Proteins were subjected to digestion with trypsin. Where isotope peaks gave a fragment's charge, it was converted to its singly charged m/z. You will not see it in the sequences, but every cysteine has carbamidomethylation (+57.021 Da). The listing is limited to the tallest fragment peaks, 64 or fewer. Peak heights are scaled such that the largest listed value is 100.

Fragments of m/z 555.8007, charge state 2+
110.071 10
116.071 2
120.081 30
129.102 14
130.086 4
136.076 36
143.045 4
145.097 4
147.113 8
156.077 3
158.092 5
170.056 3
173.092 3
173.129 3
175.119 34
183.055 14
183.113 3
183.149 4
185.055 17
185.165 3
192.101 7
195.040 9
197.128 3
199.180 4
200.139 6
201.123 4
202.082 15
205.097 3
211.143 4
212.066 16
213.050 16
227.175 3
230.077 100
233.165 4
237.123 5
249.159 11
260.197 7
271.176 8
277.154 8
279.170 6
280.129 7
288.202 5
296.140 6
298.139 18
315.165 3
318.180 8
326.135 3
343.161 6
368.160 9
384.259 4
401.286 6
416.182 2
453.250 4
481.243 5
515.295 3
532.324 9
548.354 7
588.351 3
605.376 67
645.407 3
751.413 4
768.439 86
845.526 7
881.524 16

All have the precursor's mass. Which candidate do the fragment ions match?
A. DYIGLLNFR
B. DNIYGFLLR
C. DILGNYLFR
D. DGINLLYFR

Final answer: B, DNIYGFLLR. b and y ions matched to peaks: 1 for A, 9 for B, 1 for C and 1 for D.

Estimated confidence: secure
Matched peaks:
120.081 → imm(F)
136.076 → imm(Y)
158.092 → y1-NH3
175.119 → y1
199.180 → int(LL-CO)
202.082 → a2
205.097 → int(GF)
212.066 → b2-H2O
213.050 → b2-NH3
227.175 → int(LL)
230.077 → b2
249.159 → int(IY-CO)
271.176 → y2-NH3
277.154 → int(IY)
288.202 → y2
315.165 → a3
318.180 → int(GFL)
326.135 → b3-NH3
343.161 → b3
368.160 → int(YGF)
384.259 → y3-NH3
401.286 → y3
481.243 → int(IYGF)
548.354 → y4
588.351 → y5-NH3
605.376 → y5
751.413 → y6-NH3
768.439 → y6
881.524 → y7